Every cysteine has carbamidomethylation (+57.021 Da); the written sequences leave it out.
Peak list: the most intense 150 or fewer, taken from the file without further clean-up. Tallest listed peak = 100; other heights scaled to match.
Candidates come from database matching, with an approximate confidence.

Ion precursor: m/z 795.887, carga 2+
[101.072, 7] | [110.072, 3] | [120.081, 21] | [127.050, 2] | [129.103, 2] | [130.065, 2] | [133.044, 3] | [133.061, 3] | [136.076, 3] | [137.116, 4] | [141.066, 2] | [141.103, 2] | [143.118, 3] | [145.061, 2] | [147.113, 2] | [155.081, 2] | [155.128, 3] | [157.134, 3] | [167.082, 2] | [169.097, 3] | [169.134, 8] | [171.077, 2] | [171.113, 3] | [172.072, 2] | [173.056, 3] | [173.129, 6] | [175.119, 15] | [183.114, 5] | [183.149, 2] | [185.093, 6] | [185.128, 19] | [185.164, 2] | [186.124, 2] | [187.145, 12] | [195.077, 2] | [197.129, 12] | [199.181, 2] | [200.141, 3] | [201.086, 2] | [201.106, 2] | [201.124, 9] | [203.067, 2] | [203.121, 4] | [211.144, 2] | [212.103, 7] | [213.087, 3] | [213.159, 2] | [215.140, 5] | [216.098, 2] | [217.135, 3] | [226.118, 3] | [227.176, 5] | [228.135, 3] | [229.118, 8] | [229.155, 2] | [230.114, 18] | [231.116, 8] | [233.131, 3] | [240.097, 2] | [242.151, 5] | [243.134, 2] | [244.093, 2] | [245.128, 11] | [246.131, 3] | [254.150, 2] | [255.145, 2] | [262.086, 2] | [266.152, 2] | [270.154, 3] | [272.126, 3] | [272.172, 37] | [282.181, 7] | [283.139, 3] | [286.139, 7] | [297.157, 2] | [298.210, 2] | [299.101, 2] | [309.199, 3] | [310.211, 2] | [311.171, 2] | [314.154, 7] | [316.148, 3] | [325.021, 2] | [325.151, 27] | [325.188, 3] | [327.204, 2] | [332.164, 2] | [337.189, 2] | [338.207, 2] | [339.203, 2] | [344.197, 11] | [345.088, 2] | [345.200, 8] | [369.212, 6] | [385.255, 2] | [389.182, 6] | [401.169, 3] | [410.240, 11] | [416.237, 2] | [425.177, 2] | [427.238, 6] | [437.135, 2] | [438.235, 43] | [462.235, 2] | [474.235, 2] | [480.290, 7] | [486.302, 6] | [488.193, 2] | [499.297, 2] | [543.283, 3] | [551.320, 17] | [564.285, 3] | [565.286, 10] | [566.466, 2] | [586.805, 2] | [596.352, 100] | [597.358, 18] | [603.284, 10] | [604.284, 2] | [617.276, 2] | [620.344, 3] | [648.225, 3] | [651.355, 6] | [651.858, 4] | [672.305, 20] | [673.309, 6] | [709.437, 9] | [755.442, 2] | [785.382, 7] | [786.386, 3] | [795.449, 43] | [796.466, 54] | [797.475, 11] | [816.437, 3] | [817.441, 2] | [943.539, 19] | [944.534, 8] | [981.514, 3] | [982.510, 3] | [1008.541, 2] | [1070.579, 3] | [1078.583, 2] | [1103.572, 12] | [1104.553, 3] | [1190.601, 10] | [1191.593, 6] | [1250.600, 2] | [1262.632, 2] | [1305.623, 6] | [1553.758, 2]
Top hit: GDLDSCFSLPNIPR
Match confidence: 0.99
Competing matches: none close
PTMs: only the fixed ones | Matched intensity: 30% | Protein match: DENN domain-containing protein 1C (DENND1C, Q8IV53) | Precursor neutral mass: 1589.759 Da | Residues the ladder does not order: G1-D2, F7-S8
Matched peaks:
immonium F	120.081
immonium C(cam)	133.044
a2	145.061
b2	173.056
y1	175.119
y2-NH3	255.145
y2	272.172
b3	286.139
internal-LPN	325.188
y3	385.255
b4	401.169
b5	488.193
y4	499.297
y9-H2O^2	543.283
y10-H2O^2	586.805
y5	596.352
y5+i	597.358
b6	648.225
y6	709.437
y8	943.539
y8+i	944.534
y9	1103.572
y10	1190.601
y11	1305.623

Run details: The sample under study is from Homo sapiens. Recorded for this sample: material: formalin-fixed paraffin-embedded tumor tissue; clinical group: diffuse large B-cell lymphoma; mixed: patient tumor and super-SILAC cell line standard; extract: tryptic peptides, strong anion exchange fractionation. Digestion of the proteins employed trypsin. Acquired with HCD fragmentation.